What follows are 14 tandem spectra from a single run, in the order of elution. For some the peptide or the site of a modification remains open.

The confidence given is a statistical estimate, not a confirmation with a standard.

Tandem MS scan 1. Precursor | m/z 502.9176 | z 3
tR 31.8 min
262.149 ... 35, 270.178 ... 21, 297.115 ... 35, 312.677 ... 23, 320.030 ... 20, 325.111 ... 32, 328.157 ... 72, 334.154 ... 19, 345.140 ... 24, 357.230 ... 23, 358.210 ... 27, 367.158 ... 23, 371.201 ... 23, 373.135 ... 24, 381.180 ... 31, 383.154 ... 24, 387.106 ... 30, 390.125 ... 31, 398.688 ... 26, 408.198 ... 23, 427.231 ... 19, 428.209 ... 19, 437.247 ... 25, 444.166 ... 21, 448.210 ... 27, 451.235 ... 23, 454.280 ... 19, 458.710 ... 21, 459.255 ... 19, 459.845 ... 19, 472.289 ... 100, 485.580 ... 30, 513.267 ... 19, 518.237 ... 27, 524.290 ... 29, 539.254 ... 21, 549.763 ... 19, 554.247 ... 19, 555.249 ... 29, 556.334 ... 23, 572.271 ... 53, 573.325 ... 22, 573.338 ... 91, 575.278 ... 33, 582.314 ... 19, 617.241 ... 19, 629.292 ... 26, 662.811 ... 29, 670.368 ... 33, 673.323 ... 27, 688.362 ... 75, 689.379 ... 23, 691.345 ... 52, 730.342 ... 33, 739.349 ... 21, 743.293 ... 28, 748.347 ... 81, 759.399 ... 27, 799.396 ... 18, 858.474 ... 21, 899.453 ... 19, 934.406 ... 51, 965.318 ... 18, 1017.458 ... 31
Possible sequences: {"KDTASSTGADTPLSR": "strong, 90%"}
PTMs: none | Mass error: -0.8 ppm | Bonds covered: 5 of 14 | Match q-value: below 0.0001 | Source protein: ATP-binding cassette transporter abc2 (abc2, Q10185) | Observed mass: 1505.731 Da
Ion assignments: 472.289 [y4], 573.338 [y5], 748.347 [b8], 688.362 [y6], 328.157 [b3-NH3], 572.271 [b6-H2O], 934.406 [b10], 262.149 [y2], 730.342 [b8-H2O], 1017.458 [b11-H2O], 759.399 [y7], 358.210 [y3-NH3], 673.323 [b7-H2O], 518.237 [b11^2], 345.140 [int(TGAD)], 371.201 [y7-H2O^2], 357.230 [y3-H2O], 458.710 [b10-H2O^2], 899.453 [y9-H2O], 454.280 [y4-H2O], 799.396 [y8-NH3]

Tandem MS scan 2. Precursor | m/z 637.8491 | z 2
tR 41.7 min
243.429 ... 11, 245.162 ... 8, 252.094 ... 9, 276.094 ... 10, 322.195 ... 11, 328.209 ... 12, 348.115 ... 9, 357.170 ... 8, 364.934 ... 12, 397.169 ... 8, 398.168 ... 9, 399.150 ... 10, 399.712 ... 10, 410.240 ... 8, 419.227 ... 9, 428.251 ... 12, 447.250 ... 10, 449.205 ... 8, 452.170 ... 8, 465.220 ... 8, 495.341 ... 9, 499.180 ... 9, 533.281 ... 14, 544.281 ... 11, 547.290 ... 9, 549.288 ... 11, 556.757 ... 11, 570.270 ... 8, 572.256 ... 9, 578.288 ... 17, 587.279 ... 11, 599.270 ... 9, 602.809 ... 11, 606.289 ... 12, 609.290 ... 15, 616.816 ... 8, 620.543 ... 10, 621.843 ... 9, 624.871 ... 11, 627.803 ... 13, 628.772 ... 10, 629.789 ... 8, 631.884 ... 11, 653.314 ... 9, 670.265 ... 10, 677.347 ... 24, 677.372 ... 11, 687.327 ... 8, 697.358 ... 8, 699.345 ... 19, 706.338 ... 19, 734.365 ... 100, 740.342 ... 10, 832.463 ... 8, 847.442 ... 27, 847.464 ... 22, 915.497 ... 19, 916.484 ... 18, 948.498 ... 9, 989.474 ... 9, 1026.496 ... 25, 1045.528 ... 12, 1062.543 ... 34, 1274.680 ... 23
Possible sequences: {"LVNTLGGSSPTTK": "strong, 90%"}
PTMs: none | Mass error: -3.2 ppm | Bonds covered: 5 of 12 | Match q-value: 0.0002 | Source protein: Uncharacterized GPI-anchored protein SPAC750.07c (SPAC750.07c, Q9P3E4) | Observed mass: 1273.684 Da
Ion assignments: 734.365 [y8], 1062.543 [y11], 677.347 [y7], 428.251 [b4], 948.498 [y10], 410.240 [b4-H2O]

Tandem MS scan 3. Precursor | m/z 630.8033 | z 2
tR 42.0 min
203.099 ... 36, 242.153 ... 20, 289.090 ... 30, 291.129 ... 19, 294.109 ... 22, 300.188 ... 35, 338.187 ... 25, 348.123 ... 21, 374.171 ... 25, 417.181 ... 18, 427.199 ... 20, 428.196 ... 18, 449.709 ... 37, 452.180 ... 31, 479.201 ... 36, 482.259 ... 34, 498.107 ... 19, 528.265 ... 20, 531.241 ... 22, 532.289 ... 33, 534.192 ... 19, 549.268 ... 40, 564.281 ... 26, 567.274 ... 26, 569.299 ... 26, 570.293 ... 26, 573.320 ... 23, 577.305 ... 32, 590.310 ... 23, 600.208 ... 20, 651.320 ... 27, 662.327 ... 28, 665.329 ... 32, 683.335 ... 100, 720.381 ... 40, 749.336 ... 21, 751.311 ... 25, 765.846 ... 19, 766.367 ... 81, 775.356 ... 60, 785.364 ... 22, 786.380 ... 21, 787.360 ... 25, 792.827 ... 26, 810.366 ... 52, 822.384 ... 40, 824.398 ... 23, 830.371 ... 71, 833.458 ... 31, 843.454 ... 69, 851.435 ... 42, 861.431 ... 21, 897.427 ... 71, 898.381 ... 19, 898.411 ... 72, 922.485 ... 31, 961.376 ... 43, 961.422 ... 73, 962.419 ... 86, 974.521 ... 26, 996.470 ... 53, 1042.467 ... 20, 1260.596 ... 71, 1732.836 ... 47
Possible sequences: {"VTVMM[+15.9949]GGSAYTK": "strong, 90%"}
PTMs: oxidation on M5 | Mass error: +2.4 ppm | Bonds covered: 5 of 11 | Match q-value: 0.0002 | Source protein: Protoporphyrinogen oxidase (hem14, Q10062) | Observed mass: 1259.592 Da
Ion assignments: 683.335 [y7], 962.419 [y9 iso1], 766.367 [y8-CH4SO], 961.422 [y9], 830.371 [y8], 1260.596 [precursor], 300.188 [b3], 482.259 [y4], 665.329 [y7-H2O], 569.299 [y5], 786.380 [b9-CH4SO], 1042.467 [y10-H2O]

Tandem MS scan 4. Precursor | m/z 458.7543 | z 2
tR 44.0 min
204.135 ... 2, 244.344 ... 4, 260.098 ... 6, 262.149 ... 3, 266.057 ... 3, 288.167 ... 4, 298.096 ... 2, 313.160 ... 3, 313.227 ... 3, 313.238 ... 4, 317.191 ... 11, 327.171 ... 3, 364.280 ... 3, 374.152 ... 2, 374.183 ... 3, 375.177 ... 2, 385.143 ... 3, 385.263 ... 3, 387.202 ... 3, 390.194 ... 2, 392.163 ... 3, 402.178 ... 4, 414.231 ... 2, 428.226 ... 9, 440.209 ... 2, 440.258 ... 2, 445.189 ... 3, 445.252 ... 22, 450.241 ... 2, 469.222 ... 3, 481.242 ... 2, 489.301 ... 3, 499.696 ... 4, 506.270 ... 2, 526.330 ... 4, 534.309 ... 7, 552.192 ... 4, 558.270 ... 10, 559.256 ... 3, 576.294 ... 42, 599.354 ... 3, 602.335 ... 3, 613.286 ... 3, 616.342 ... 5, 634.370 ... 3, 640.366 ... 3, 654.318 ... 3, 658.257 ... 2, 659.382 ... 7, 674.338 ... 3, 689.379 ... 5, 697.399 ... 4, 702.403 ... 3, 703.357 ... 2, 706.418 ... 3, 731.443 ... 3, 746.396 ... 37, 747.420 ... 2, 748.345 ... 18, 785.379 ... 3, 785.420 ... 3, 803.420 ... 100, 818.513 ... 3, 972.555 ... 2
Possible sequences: {"IGGIMQAAR": "very strong, 99%"}
PTMs: none | Mass error: -2.2 ppm | Bonds covered: 6 of 8 | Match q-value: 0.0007 | Source protein: ATP synthase subunit 4, mitochondrial (atp4, O94373) | Observed mass: 915.494 Da
Ion assignments: 803.420 [y8], 576.294 [y5], 746.396 [y7], 445.252 [y4], 317.191 [y3], 428.226 [y4-NH3], 689.379 [y6], 402.178 [int(MQAA)], 559.256 [y5-NH3], 654.318 [b7-NH3], 450.241 [precursor-NH3^2]

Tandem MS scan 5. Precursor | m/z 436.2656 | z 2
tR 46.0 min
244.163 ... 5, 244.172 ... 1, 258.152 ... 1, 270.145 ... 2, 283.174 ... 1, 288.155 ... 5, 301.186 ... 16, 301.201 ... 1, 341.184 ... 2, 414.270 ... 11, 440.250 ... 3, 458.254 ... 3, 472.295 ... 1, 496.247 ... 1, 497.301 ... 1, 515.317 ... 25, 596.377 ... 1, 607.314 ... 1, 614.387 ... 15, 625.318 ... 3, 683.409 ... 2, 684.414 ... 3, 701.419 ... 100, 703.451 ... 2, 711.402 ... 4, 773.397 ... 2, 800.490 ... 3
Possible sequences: {"AVSVTLGPK": "very strong, 99%"}
PTMs: none | Mass error: -0.9 ppm | Bonds covered: 7 of 8 | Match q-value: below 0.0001 | Source protein: Heat shock protein 60, mitochondrial (hsp60, Q09864) | Observed mass: 870.517 Da
Ion assignments: 701.419 [y7], 515.317 [y5], 301.186 [y3], 614.387 [y6], 414.270 [y4], 288.155 [int(SVT)], 244.163 [y2], 440.250 [b5-H2O], 800.490 [y8], 458.254 [b5], 270.145 [int(SVT-H2O)], 683.409 [y7-H2O], 596.377 [y6-H2O], 283.174 [y3-H2O], 497.301 [y5-H2O]

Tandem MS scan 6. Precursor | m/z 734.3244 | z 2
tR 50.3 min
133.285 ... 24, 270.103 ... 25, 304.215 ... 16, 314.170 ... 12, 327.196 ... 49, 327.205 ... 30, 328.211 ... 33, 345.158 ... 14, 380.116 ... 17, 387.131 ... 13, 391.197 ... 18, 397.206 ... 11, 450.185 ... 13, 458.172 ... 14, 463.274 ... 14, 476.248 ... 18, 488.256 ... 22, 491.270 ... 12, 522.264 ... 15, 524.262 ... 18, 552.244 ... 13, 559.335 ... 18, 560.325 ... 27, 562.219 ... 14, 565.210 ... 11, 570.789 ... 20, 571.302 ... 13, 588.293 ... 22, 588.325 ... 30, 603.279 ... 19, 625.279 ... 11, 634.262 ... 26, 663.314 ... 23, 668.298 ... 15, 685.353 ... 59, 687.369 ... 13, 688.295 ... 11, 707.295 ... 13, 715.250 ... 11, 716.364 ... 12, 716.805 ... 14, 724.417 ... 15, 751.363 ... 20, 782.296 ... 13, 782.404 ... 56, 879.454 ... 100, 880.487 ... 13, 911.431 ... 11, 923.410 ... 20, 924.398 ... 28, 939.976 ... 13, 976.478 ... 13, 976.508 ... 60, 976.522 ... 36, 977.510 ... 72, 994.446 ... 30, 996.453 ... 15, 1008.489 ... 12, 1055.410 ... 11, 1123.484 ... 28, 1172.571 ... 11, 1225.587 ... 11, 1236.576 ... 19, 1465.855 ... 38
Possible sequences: {"C[+57.0215]ALEAWNM[+15.9949]NTNK": "strong, 90%"}
PTMs: carbamidomethylation on C1 and oxidation on M8 | Mass error: +4.1 ppm | Bonds covered: 5 of 11 | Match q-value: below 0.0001 | Source protein: Lysophospholipid acyltransferase (ale1, O42916) | Observed mass: 1466.634 Da
Ion assignments: 994.446 [y8], 1123.484 [y9], 923.410 [y7], 1236.576 [y10], 476.248 [y4], 345.158 [b3], 1172.571 [y10-CH4SO]
Likely also present: VINYPPPPPTENK, 2+, precursor 733.39. Ions: 327.205 [b3], 685.353 [y6], 782.404 [y7], 976.508 [y9]

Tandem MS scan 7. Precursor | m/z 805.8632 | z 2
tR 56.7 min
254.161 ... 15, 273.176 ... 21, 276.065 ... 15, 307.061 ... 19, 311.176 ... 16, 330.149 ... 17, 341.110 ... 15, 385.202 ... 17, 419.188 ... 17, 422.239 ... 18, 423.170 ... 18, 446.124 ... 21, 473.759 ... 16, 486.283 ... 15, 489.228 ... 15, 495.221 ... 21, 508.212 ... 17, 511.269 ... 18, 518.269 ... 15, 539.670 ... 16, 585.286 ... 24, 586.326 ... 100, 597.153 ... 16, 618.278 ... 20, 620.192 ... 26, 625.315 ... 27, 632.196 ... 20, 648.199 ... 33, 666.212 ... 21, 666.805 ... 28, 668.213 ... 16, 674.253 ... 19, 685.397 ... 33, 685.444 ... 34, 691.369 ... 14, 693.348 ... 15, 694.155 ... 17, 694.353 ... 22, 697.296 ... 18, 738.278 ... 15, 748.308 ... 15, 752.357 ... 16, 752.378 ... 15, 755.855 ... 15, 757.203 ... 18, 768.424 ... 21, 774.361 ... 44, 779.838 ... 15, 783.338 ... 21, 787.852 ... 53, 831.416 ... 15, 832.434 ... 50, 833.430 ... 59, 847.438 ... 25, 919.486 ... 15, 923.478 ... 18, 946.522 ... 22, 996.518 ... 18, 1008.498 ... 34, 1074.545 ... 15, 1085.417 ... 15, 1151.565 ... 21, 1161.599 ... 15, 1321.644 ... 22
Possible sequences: {"SC[+57.0215]DSSEIM[+15.9949]VNSLPR": "strong, 90%"}
PTMs: carbamidomethylation on C2 and oxidation on M8 | Mass error: +2.6 ppm | Bonds covered: 6 of 13 | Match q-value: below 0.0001 | Source protein: Probable lysophospholipase 2 (plb2, Q9UTH5) | Observed mass: 1609.712 Da
Ion assignments: 586.326 [y5], 832.434 [y7], 648.199 [b6-H2O], 685.397 [y6], 666.212 [b6], 254.161 [y2-H2O], 1161.599 [y10], 1074.545 [y9]

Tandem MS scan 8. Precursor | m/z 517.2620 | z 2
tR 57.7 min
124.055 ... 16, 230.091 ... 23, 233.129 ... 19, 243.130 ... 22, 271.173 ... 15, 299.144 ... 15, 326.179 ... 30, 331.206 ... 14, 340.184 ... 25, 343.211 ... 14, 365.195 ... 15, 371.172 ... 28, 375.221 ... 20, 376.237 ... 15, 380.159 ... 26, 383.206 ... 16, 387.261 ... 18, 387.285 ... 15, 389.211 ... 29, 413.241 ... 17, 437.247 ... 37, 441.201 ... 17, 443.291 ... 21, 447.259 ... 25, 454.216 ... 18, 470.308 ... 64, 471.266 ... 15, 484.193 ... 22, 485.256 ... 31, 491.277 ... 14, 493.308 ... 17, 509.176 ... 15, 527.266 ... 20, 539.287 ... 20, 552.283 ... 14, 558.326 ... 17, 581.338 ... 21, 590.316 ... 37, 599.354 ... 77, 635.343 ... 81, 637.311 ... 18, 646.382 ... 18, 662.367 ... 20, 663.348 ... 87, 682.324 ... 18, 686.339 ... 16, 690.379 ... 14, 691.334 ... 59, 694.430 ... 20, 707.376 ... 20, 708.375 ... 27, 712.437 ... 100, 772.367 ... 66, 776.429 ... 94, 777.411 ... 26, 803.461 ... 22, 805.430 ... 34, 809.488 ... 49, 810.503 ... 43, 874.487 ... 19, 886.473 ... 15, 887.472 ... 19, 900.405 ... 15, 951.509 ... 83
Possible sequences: {"C[+57.0215]PLEM[+15.9949]VLR": "strong, 90%"}
PTMs: carbamidomethylation on C1 and oxidation on M5 | Mass error: -0.2 ppm | Bonds covered: 3 of 7 | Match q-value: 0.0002 | Source protein: Mitochondrial fusion and transport protein ugo1 (ugo1, Q9UTF8) | Observed mass: 1032.509 Da
Ion assignments: 712.437 [y6-CH4SO], 776.429 [y6], 663.348 [y5], 599.354 [y5-CH4SO], 470.308 [y4-CH4SO], 809.488 [y7-CH4SO], 437.247 [y7^2], 371.172 [b3], 682.324 [b6-CH4SO], 271.173 [y2-NH3]

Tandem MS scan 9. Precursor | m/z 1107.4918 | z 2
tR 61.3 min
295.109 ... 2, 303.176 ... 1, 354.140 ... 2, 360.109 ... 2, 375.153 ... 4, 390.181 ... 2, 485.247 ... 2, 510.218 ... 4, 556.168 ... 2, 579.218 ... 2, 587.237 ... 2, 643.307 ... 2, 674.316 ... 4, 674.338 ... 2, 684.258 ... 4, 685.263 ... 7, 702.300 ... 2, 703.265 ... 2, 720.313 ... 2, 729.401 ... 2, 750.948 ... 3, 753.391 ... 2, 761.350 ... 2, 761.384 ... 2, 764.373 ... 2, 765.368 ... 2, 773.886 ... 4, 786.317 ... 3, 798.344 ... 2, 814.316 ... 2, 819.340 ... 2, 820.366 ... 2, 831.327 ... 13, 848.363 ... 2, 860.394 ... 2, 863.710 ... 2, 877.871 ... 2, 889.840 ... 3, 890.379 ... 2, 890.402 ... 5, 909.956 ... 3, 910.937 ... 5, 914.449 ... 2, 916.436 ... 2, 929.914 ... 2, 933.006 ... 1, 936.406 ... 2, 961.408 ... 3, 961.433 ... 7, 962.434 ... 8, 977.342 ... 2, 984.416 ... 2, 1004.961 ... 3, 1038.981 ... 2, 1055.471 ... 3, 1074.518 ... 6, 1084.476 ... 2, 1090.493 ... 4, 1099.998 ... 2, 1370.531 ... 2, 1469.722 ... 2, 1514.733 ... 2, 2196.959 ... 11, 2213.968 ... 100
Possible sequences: {"QSNEQNFYELAESQNEQR": "strong, 90%"}
PTMs: none | Mass error: +3.1 ppm | Bonds covered: 8 of 17 | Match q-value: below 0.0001 | Source protein: Translation initiation factor IF-2, mitochondrial (SPBC1271.15c, O59683) | Observed mass: 2212.969 Da
Ion assignments: 2213.968 [precursor], 831.327 [b7-NH3], 961.433 [y8], 1074.518 [y9], 890.402 [y7], 674.316 [y5], 684.258 [b6-NH3], 761.350 [y6], 848.363 [b7], 587.237 [b5], 303.176 [y2]

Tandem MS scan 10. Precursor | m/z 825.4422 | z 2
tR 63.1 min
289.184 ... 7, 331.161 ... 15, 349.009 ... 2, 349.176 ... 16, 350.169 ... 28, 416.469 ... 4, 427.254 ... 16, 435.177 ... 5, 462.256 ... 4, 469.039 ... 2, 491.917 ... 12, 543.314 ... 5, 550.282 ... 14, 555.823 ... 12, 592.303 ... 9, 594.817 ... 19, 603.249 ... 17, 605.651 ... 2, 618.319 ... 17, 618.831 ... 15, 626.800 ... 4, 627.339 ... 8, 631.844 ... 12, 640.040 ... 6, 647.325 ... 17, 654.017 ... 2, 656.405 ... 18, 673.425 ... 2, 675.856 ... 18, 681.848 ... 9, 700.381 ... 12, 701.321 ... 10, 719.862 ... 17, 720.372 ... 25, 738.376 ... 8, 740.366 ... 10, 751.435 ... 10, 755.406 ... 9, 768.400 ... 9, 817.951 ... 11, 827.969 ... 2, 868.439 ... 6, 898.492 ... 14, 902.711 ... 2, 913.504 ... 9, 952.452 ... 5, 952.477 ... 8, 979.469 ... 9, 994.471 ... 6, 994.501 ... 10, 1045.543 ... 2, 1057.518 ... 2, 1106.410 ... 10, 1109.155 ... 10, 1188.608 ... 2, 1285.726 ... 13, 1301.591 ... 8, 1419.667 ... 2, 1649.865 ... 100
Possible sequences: {"VLSDKIQQFELSDK": "strong, 90%"}
PTMs: none | Mass error: +1.6 ppm | Bonds covered: 6 of 13 | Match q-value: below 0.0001 | Source protein: NADH-cytochrome b5 reductase 1 (cbr1, O74557) | Observed mass: 1648.870 Da
Ion assignments: 594.817 [b10^2], 656.405 [b6], 675.856 [y11^2], 349.176 [y3], 331.161 [y3-H2O], 738.376 [y6], 994.471 [y8], 543.314 [b5], 462.256 [y4], 1188.608 [b10]

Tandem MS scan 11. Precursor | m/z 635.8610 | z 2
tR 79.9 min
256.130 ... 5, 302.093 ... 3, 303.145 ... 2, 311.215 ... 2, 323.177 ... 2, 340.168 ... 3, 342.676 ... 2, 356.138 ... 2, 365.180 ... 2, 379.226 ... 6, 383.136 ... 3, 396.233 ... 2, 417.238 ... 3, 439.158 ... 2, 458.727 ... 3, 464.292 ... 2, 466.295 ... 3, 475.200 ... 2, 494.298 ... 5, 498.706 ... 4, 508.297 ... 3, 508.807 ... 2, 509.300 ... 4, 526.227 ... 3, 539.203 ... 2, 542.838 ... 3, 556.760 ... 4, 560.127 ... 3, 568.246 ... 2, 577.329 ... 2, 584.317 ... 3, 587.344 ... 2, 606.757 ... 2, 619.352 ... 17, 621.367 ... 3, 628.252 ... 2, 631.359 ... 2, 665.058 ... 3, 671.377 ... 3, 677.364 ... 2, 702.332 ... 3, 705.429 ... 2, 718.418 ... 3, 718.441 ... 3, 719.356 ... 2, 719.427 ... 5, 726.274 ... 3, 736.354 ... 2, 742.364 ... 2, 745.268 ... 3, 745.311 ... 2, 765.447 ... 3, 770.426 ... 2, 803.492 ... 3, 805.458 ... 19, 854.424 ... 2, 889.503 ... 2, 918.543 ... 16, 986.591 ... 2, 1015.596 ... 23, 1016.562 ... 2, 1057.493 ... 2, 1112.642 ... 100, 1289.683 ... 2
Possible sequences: {"SAPPLSVPLSFR": "very strong, 99%"}
PTMs: none | Mass error: -0.5 ppm | Bonds covered: 6 of 11 | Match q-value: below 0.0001 | Source protein: Uncharacterized transporter C18H10.16 (SPBC18H10.16, O60146) | Observed mass: 1269.707 Da
Ion assignments: 1112.642 [y10], 1015.596 [y9], 805.458 [y7], 619.352 [y5], 918.543 [y8], 494.298 [int(PPLSV)], 256.130 [b3], 718.418 [y6], 508.297 [y9^2]

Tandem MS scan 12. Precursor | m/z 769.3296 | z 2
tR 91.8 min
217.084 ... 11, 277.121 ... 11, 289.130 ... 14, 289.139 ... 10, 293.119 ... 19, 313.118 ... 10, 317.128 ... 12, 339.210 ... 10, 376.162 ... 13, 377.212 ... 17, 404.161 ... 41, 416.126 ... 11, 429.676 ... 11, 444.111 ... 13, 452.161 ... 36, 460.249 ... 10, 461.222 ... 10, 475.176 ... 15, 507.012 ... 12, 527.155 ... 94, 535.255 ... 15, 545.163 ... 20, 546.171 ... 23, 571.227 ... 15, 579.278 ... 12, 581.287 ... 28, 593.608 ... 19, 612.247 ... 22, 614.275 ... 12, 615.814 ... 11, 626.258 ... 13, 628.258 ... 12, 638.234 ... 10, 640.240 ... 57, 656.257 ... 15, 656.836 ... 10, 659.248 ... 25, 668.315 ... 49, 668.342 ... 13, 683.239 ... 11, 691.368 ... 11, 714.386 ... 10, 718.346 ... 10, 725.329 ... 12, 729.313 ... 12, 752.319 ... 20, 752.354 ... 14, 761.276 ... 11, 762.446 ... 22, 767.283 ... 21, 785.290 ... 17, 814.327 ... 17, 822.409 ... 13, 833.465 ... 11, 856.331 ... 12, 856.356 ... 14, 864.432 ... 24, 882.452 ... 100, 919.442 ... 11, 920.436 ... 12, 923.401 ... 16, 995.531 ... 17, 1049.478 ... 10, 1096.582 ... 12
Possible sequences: {"FETDYEAFSC[+57.0215]GVL": "strong, 90%"}
PTMs: carbamidomethylation on C10 | Mass error: +0.3 ppm | Bonds covered: 5 of 12 | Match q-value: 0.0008 | Source protein: Uncharacterized protein C30D11.11 (SPAC30D11.11, Q09910) | Observed mass: 1536.645 Da
Ion assignments: 767.283 [b6-H2O], 785.290 [b6], 535.255 [y5], 656.257 [b5], 475.176 [b4-H2O], 856.331 [b7], 628.258 [a5], 277.121 [b2], 638.234 [b5-H2O]

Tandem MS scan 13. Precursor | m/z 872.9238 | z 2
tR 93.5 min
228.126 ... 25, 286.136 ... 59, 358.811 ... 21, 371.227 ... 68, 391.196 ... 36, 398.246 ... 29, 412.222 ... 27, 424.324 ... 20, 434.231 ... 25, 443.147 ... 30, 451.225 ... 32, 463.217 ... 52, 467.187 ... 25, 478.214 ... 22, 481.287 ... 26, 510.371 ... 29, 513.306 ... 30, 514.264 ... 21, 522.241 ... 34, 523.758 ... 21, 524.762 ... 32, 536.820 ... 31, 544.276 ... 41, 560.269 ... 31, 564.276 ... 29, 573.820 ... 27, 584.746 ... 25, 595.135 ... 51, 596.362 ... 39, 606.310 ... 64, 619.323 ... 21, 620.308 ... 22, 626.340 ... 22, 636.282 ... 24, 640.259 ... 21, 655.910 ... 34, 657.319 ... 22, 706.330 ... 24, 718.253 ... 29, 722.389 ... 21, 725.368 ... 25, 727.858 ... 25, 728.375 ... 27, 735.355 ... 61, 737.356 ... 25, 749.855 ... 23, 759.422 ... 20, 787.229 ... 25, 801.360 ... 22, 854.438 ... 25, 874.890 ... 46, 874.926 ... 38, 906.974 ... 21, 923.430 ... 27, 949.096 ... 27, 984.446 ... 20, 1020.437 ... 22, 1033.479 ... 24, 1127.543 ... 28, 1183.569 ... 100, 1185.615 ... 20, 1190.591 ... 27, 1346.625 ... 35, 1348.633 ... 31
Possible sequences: {"VEGLYGMFLEATASEK": "strong, 90%"}
PTMs: none | Mass error: -3.4 ppm | Bonds covered: 6 of 15 | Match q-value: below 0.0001 | Source protein: TPR repeat protein oca3 (oca3, O60110) | Observed mass: 1743.833 Da
Ion assignments: 1183.569 [y11], 606.310 [y6], 735.355 [y7], 286.136 [b3], 463.217 [int(EGLY)], 544.276 [b5-H2O], 391.196 [int(GLYG)], 1346.625 [y12], 434.231 [y4], 749.855 [y14-H2O^2]

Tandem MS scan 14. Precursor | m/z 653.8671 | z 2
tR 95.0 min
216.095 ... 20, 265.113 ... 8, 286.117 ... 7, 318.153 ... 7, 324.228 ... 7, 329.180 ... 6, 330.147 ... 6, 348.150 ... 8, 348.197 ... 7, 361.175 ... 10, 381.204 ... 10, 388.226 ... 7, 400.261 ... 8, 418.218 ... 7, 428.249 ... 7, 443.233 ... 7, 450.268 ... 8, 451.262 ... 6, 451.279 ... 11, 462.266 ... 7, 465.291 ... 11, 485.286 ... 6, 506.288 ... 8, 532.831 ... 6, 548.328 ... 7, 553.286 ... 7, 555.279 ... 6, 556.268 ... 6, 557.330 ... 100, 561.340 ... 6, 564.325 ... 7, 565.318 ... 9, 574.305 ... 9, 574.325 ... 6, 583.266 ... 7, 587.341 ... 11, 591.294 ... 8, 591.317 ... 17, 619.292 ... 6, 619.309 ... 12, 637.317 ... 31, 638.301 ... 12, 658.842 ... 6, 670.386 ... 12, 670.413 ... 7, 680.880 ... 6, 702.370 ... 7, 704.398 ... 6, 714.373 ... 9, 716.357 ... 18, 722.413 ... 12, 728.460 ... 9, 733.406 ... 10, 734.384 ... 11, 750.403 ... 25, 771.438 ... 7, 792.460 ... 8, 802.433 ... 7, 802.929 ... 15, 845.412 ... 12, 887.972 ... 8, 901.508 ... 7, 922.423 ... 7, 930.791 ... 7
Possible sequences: {"YTTGTILPITGGL": "weak, 60%", "something else": "weak, 40%"}
Observed mass: 1305.720 Da
Ion assignments: 557.330 [y6], 637.317 [b6], 750.403 [b7], 619.309 [b6-H2O], 722.413 [a7], 348.150 [b3-H2O], 670.413 [y7], 324.228 [int(ILP)], 329.180 [y4-H2O]

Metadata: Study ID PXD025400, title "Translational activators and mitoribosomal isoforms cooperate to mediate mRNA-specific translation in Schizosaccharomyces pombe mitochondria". Sampled organism(s): Schizosaccharomyces pombe 927. Experimental condition: material: mitochondria; extract: anti-cMyc immunoprecipitate. The peptides come from proteins digested with trypsin. MS/MS acquired on timsTOF Pro.